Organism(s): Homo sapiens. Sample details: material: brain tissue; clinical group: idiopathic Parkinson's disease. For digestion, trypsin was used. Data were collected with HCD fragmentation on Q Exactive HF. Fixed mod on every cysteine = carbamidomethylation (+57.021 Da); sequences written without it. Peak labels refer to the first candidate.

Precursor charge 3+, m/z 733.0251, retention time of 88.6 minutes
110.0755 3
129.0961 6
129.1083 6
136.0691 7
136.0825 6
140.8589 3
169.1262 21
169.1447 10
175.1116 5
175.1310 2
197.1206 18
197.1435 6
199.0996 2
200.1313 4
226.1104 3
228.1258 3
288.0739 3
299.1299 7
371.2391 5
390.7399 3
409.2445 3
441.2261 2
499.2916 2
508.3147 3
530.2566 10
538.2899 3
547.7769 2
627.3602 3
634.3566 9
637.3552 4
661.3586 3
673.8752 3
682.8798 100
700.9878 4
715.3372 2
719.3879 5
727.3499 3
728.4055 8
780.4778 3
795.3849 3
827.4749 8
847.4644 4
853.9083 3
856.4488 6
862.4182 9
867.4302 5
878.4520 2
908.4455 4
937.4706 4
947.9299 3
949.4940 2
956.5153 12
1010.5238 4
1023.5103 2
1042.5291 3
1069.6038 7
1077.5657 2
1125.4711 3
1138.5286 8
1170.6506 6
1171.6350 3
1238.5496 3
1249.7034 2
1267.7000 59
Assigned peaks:
719.3879: y_6
856.4488: y_7 +H
1042.5291: y_8 +W
862.4182: y_14++
853.9083: y_14-NH3++
1138.5286: b_11-NH3
727.3499: precursor-NH3+++
Call: GSSNKPLNDNQWHNVMISR
Confidence: tentative
Not ruled out: n/a
Measured neutral mass: 2196.053 Da
Probable co-eluting peptide: VPPTLEVTQQPVR, 2+, precursor 732.42. Ions: y_3 371.2391, b_5 508.3147, y_5 627.3602, b_6 637.3552, y_6 728.4055, y_7 827.4749, y_8 956.5153, y_9 1069.6038, y_10 1170.6506, y_11 1267.7000